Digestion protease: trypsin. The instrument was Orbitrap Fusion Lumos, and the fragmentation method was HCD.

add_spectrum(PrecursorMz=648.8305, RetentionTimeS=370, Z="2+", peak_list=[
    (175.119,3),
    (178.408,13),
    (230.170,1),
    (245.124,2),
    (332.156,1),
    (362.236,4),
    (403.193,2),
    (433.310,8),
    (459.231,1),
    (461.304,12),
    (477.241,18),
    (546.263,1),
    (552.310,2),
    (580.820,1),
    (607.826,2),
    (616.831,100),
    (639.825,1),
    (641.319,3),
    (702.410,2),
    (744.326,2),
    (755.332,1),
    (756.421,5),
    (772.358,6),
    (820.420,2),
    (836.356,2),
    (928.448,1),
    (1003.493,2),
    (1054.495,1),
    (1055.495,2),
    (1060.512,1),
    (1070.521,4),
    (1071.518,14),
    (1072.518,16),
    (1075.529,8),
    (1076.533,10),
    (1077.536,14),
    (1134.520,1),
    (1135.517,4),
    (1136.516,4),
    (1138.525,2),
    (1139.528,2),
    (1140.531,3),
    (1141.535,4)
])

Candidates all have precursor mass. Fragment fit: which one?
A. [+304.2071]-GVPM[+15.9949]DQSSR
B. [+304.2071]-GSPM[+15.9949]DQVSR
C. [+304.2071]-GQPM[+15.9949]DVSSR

A = [+304.2071]-GVPM[+15.9949]DQSSR.

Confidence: 99%
Peaks accounted for:
- 175.119: y1
- 245.124: y2-NH3
- 332.156: y3-NH3
- 362.236: b1
- 433.310: a2
- 459.231: y4-H2O
- 461.304: b2
- 477.241: y4
- 616.831: precursor-CH4SO++
- 639.825: precursor-H2O++
- 756.421: b5-CH4SO
- 772.358: y7-CH4SO
- 820.420: b5
- 836.356: y7